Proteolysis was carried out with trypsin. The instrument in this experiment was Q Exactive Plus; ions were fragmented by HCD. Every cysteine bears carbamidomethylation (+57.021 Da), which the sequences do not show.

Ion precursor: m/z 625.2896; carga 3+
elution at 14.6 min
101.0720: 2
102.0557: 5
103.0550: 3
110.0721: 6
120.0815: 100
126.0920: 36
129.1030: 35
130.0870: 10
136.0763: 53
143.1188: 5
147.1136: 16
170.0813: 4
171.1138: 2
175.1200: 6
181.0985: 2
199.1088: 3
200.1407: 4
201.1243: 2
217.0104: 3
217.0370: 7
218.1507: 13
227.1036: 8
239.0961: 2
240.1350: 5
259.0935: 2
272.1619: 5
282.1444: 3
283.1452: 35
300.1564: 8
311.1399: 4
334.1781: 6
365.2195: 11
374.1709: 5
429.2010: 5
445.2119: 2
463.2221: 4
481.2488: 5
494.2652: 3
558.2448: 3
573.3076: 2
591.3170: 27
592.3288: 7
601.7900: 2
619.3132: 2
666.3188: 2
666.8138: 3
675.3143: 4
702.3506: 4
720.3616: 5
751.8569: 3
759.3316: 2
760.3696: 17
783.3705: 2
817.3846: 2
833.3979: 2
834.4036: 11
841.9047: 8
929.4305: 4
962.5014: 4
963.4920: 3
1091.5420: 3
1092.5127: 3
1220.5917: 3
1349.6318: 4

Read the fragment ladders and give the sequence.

The precursor ion (m/z 625.2896, charge 3+) has a neutral mass of 1872.847 Da.

y ladder, starting at 19.018 for water plus a proton, read from the C-terminus:
y1 147.1136: +128.0958 = K
y2 218.1507: +71.0371 = A
y3 365.2195: +147.0688 = F
y4 494.2652: +129.0457 = E
y5 591.3170: +97.0518 = P
y6 720.3616: +129.0446 = E
y7 834.4036: +114.0420 = N
y8 962.5014: +128.0978 = K
y9 1091.5420: +129.0406 = E
y10 1220.5917: +129.0497 = E
y11 1349.6318: +129.0401 = E
Beyond the last y ion, up to the whole peptide (MH+): 524.22 = residues left unassigned

So far the sequence reads [gap 524.22]EEEKNEPEFAK, with masses in place of the unread parts.

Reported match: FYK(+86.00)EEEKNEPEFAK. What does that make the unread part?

The gap of 524.22 is FYK(+86.00), calculated 524.227.
Total: 1872.842 Da calculated, 1872.847 Da from the precursor.

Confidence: near certain
Fragment matches: 102.06 [imm(E)], 120.08 [imm(F)], 129.10 [y1-H2O], 130.09 [y1-NH3], 136.08 [imm(Y)], 147.11 [y1], 199.11 [int EP-CO], 200.14 [y2-H2O], 201.12 [y2-NH3], 218.15 [y2], 227.10 [int EP], 259.09 [int EE], 283.15 [a2], 311.14 [b2], 365.22 [y3], 374.17 [int PEF], 445.21 [int PEFA], 494.27 [y4], 573.31 [y5-H2O], 591.32 [y5], 592.33 [y5 isotope], 601.79 [y10-H2O^2+], 666.32 [y11-H2O^2+], 666.81 [y11-NH3^2+], 675.31 [y11^2+], 702.35 [y6-H2O], 720.36 [y6], 817.38 [y7-NH3], 834.40 [y7], 962.50 [y8], 963.49 [y8 isotope], 1091.54 [y9], 1220.59 [y10], 1349.63 [y11]